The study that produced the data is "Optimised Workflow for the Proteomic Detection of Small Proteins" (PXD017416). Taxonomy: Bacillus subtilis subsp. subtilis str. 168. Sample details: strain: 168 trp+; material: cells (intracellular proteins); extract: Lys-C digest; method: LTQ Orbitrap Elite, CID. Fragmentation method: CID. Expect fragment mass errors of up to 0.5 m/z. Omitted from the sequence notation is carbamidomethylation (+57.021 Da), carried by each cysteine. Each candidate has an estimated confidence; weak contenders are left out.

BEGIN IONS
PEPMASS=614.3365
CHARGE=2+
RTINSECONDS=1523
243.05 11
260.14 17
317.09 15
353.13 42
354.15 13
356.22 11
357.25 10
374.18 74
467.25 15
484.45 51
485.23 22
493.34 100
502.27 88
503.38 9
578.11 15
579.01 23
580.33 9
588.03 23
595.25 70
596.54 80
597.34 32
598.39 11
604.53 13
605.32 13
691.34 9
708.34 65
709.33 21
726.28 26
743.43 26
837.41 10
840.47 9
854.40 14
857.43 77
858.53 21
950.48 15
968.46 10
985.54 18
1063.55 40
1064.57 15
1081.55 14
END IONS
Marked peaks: 260.14 = y_2, 374.18 = y_3, 502.27 = y_4, 743.43 = y_6, 857.43 = y_7, 985.54 = y_8, 493.34 = y_8^2+, 243.05 = b_2, 726.28 = b_6, 854.40 = b_7, 968.46 = b_8, 1081.55 = b_9, 356.22 = y_3-H2O, 840.47 = y_7-NH3, 353.13 = b_3-H2O, 467.25 = b_4-H2O, 595.25 = b_5-H2O, 708.34 = b_6-H2O, 837.41 = b_7-NH3, 950.48 = b_8-H2O, 1063.55 = b_9-H2O, 503.38 = y_4 13C, 858.53 = y_7 13C, 1064.57 = b_9-H2O 13C
Ranked matches: {"EIQNQLQNLK": 0.99}
Calculated mass: 1226.6619 Da
Share of listed intensity explained: 69%
Cleavages seen: 7 of 9
Source protein: Transition state regulatory protein AbrB (abrB, P08874)
Observed mass: 1226.658 Da
Residues the ladder does not order: E1-I2, Q5-L6